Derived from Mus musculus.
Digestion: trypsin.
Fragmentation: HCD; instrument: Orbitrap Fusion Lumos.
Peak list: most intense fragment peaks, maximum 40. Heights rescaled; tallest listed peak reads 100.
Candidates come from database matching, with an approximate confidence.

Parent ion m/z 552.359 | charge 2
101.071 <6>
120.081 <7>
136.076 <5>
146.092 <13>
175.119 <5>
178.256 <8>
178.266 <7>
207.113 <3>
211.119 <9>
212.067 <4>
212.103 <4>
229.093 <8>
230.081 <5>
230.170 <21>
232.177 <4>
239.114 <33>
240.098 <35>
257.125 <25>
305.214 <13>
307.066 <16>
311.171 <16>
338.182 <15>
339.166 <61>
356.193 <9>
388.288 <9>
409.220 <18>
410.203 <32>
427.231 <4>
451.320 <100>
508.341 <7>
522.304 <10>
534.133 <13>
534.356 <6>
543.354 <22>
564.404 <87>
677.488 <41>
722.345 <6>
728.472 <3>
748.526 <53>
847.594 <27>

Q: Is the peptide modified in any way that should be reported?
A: Yes, record a TMTpro tag on K7.

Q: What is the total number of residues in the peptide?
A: 7 residues long.

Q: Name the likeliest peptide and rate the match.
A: QQVALLK[TMTpro] - very high

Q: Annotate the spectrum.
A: 451.320 y1 | 564.404 y2 | 677.488 y3 | 748.526 y4 | 847.594 y5 | 257.125 b2 | 356.193 b3 | 427.231 b4 | 239.114 b2-H2O | 240.098 b2-NH3 | 338.182 b3-H2O | 339.166 b3-NH3 | 409.220 b4-H2O | 410.203 b4-NH3 | 522.304 b5-H2O | 101.071 a1 | 543.354 p-H2O 2+ | 305.214 whole tag